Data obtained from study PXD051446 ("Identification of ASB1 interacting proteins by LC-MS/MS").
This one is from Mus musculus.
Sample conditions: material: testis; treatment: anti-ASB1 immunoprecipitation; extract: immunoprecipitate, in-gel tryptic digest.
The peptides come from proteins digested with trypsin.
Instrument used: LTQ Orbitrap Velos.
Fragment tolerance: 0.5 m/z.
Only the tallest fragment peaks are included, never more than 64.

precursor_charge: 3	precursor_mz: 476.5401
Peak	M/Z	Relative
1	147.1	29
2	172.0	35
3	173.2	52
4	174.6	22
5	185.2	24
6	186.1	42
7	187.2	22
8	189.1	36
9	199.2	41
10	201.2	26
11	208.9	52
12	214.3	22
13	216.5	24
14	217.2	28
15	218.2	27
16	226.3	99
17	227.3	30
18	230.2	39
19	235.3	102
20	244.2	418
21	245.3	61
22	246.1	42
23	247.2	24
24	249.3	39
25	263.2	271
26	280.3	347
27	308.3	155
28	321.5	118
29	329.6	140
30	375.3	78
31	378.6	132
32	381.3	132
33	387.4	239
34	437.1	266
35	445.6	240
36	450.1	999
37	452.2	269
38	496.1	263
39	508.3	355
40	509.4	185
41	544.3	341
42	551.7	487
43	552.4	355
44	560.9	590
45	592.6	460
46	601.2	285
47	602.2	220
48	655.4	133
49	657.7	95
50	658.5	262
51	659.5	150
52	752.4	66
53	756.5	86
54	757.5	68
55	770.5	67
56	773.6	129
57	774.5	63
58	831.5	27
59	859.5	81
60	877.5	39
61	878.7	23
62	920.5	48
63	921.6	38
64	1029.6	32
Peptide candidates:
* C[Carbamidomethyl]FEAFDNYHPK [99%]
Calculated monoisotopic mass: 1426.5976 Da | Precursor error: +0.6 ppm | Explained intensity: 48% | Bonds covered: 9 of 10 | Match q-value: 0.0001 | Protein: Piwi-like protein 2 (Piwil2, Q8CDG1) | Location: 834-844 | Measured neutral mass: 1426.598 Da | Order not shown by the fragments: C1-F2
Fragment matches: y1 at 147.1, y2 at 244.2, y3 at 381.3, y4 at 544.3, y5 at 658.5, y5²⁺ at 329.6, y6 at 773.6, y6²⁺ at 387.4, y7 at 920.5, y8²⁺ at 496.1, y9²⁺ at 560.9, b2 at 308.3, b3 at 437.1, b4 at 508.3, b5 at 655.4, b6 at 770.5, b9²⁺ at 592.6, y2-H2O at 226.3, y6-NH3 at 756.5, b6-H2O at 752.4, a2 at 280.3, y6 13C at 774.5